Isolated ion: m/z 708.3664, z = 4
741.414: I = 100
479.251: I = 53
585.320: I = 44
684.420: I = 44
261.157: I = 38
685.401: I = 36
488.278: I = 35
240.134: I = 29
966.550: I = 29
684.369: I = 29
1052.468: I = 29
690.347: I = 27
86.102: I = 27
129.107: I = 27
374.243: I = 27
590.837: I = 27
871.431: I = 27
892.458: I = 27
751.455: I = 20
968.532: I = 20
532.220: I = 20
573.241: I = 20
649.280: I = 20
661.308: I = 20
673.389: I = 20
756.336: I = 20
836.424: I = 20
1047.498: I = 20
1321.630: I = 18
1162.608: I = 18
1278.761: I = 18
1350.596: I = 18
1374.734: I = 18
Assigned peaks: y2 +NK (261.157) | y3 +I (374.243) | y4 +N (488.278) | y7 +EQF (892.458) | y8 +C[Carbamidomethyl] (1052.468) | b7 (741.414) | b9 +PQ (966.550) | b11^2+ +LT (590.837) | y11-NH3 (1350.596)
Sequence: RLDSIVGPQLTVLASDIC[Carbamidomethyl]EQFNINK
P(correct): 90%
Formula: C123H204N34O40S; Matched intensity: 35%; Cleavages seen: 8 of 24; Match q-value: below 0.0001; Protein match: Vacuolar fusion protein CCZ1 homolog (CCZ1, P86791); Position in protein: 341-365; Measured neutral mass: 2829.436 Da; Residues the ladder does not order: R1-G7, P8-Q9, L10-T11, V12-I17, E19-F21, N24-K25

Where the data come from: Sample source (organism): Homo sapiens. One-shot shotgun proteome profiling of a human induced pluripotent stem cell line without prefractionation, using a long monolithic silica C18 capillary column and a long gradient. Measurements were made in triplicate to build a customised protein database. The sample: strain: 201B7 induced pluripotent stem cell line (passage 32); material: cell lysate tryptic digest. Enzyme: trypsin. Data were collected on TripleTOF 5600.